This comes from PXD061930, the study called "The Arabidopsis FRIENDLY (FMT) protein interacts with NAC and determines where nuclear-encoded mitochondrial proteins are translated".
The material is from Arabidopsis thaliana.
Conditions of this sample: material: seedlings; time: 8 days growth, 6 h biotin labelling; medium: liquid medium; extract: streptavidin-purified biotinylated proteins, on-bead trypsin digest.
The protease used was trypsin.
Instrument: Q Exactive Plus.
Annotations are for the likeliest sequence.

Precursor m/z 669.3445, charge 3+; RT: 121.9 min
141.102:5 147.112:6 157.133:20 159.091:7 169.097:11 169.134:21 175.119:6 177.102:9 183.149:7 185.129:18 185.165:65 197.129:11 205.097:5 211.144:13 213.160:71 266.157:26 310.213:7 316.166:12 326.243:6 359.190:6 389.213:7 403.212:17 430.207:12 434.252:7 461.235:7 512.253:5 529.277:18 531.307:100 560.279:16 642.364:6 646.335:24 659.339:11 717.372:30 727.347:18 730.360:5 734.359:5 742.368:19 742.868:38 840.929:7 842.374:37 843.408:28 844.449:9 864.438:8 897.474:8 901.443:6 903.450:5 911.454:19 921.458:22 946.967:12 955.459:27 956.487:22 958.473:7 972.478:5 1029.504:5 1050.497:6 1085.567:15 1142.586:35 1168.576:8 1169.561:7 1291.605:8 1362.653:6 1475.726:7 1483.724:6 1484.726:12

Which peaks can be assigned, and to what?
147.112 → y1 +K
434.252 → y3 +MR
531.307 → y4 +P
266.157 → y4 2+
646.335 → y5 +D
717.372 → y6 +A
359.190 → y6 2+
864.438 → y7 +F
921.458 → y8 +G
461.235 → y8 2+
1050.497 → y9 +E
911.454 → y15 2+
946.967 → y16 2+ +A
185.129 → b2 +LA
316.166 → b3 +M
1085.567 → b9
1142.586 → b10 +G
1475.726 → b13 +FAD
903.450 → y8-H2O
843.408 → b15-H2O 2+
157.133 → a2
177.102 → int GF-CO
205.097 → int GF

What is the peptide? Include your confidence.
LAMIREELEGFADPMRK
Probability correct: 0.99
Other candidates: n/a

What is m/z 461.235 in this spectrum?
The m/z 461.235 peak is y8 2+, meaning the last 8 residues (GFADPMRK), charge 2+.